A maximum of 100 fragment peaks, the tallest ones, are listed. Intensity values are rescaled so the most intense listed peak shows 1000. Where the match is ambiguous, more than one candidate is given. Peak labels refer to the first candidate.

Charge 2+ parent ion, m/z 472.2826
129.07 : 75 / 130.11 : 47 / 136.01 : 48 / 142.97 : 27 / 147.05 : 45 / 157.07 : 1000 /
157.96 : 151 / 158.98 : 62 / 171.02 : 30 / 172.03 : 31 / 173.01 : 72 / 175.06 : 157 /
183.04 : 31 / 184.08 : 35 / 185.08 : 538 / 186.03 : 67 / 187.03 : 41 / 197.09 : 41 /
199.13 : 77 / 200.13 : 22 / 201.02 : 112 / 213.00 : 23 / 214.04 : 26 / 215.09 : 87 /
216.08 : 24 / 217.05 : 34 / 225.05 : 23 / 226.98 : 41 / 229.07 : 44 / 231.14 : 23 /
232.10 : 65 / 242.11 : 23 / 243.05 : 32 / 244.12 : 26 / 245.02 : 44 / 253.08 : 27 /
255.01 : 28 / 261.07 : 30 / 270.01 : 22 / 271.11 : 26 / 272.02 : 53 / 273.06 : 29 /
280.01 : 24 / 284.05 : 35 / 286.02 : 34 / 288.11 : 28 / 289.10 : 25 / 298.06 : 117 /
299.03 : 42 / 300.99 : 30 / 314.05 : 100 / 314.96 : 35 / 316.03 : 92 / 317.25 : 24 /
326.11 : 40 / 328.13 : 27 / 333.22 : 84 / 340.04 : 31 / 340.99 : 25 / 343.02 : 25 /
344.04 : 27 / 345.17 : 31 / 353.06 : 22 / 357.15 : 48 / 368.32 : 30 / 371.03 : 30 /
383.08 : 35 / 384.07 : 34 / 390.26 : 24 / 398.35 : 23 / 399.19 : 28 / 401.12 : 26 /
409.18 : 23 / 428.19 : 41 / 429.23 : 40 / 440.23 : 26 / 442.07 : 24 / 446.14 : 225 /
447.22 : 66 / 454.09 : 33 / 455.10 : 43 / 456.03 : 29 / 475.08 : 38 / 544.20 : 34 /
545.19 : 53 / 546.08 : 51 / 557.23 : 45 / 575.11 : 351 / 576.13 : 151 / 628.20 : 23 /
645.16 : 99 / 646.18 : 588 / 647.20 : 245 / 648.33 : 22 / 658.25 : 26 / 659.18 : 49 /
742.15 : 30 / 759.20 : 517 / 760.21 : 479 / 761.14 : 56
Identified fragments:
- 175.06: y1 +R
- 401.12: y3 +LI
- 575.11: y5 +SS
- 646.18: y6 +A
- 759.20: y7 +L
- 185.08: b2 +[Acetyl]-AA
- 298.06: b3 +L
- 280.01: b3-H2O
- 157.07: a2 or y1-H2O
- 576.13: y5 isotope
- 647.20: y6 isotope
Candidate: [Acetyl]-AALASSLIR
Certainty: 0.50
Also possible: [Acetyl]-AAIASSLIR (prob. 0.50)
The I/L forms fit the peaks equally well.
Measured neutral mass: 942.551 Da

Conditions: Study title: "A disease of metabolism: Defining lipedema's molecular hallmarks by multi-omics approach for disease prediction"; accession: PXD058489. The analysed material came from Homo sapiens. Recorded for this sample: run type: fraction series; material: subcutaneous adipose tissue; fraction: gel slice 1. enzyme=trypsin. Instrument | Orbitrap Fusion Lumos. Expect fragment mass errors of up to 0.5 m/z.